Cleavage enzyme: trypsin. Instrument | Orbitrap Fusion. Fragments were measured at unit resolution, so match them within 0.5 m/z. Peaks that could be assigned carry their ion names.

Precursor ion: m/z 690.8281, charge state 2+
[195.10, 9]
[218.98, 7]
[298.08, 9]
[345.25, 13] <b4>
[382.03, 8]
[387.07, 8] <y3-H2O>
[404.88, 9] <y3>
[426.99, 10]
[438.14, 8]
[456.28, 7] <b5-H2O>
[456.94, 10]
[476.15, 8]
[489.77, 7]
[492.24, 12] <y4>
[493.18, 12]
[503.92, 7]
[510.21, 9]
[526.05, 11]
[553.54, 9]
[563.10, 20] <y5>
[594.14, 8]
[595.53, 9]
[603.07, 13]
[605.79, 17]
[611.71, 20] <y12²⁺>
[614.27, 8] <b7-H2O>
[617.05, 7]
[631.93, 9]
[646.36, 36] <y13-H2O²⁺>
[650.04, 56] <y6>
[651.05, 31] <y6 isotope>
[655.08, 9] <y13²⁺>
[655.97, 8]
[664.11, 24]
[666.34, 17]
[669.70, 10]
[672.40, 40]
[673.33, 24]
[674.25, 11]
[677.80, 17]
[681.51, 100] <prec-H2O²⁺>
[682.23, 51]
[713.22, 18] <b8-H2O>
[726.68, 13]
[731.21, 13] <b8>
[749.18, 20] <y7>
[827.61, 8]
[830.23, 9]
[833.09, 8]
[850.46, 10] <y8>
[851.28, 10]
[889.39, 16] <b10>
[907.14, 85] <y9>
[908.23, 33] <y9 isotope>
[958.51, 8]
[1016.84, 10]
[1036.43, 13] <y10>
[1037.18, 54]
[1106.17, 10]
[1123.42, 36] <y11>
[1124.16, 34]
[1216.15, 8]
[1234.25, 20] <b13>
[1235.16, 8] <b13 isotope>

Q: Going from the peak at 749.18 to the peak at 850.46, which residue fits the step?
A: Measured gap 101.28 versus residue mass 101.05: a match to threonine (T).

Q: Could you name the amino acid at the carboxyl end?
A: Lysine, i.e. K.

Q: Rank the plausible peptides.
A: ASVSEGTVSASEEK
Confidence: secure, 99%
Could also be: none

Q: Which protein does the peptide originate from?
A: Ribulose bisphosphate carboxylase/oxygenase activase, chloroplastic (KP509_28G001900, A0A8T2RAE8), residues 619 to 632.

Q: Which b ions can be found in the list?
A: b4, b8, b10 and b13.

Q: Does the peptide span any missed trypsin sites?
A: Missed cleavages: none.

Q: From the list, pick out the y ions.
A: y3, y4, y5, y6, y7, y8, y9, y10, y11, y12 and y13.